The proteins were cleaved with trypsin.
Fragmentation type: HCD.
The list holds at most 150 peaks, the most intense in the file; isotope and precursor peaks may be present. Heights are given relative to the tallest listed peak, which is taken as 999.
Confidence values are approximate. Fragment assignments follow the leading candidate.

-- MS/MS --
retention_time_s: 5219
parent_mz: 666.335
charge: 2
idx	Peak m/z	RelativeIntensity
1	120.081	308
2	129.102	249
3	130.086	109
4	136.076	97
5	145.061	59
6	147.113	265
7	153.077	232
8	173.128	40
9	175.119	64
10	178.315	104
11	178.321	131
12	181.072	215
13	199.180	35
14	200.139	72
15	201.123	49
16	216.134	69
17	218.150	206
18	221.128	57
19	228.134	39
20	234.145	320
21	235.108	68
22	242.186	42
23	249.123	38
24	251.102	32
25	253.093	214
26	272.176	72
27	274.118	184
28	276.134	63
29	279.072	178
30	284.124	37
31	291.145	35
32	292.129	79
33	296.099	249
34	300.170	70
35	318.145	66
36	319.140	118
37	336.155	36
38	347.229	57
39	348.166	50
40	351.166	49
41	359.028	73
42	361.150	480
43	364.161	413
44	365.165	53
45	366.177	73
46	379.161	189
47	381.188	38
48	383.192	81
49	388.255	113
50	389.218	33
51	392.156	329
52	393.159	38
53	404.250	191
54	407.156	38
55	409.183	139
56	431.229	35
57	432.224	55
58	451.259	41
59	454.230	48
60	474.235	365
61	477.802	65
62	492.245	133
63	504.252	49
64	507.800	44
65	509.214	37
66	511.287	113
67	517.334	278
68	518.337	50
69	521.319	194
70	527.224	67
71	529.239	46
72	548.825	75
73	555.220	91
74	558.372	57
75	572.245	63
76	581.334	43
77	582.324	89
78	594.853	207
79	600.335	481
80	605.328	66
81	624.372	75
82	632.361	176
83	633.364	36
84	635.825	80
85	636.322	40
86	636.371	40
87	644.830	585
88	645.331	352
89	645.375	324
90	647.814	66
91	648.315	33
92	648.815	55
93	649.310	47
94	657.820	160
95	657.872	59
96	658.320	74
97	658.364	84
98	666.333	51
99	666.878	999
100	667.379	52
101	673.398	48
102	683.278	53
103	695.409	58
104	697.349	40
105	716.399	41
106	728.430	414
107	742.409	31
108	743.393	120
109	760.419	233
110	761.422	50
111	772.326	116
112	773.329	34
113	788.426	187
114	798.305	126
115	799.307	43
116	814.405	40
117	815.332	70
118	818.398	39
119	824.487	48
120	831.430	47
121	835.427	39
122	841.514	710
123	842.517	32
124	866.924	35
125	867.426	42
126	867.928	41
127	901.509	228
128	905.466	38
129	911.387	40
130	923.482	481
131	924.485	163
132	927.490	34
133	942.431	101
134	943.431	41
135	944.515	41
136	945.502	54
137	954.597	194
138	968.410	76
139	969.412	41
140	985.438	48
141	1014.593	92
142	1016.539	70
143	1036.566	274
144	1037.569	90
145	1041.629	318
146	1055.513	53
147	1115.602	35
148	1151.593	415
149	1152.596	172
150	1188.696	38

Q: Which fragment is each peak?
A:
147.11 y1 +K
234.15 y2 +S
347.23 y3 +L
404.25 y4 +G
517.33 y5 +L
632.36 y6 +D
760.42 y7 +Q
923.48 y8 +Y
1036.57 y9 +L
1151.59 y10 +D
181.07 b1 +[Carbamyl]-H
296.10 b2 +D
409.18 b3 +L
572.25 b4 +Y
815.33 b6 +QD
985.44 b8 +LG
129.10 y1-H2O
130.09 y1-NH3
216.13 y2-H2O
742.41 y7-H2O
743.39 y7-NH3
905.47 y8-H2O
683.28 b5-NH3
798.31 b6-NH3
911.39 b7-NH3
968.41 b8-NH3
153.08 a1
381.19 a3
657.82 p-NH3++
666.33 p++
407.16 int. YQD
136.08 imm(Y)
518.34 y5 M+1
633.36 y6 M+1
658.32 p-NH3++ M+1
761.42 y7 M+1
799.31 b6-NH3 M+1
924.49 y8 M+1
969.41 b8-NH3 M+1
1037.57 y9 M+1
1152.60 y10 M+1

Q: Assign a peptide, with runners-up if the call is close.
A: [Carbamyl]-HDLYQDLGLSK (prob. 0.90)

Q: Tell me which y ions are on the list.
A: y1, y2, y3, y4, y5, y6, y7, y8, y9 and y10.

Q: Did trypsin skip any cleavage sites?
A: Zero missed sites.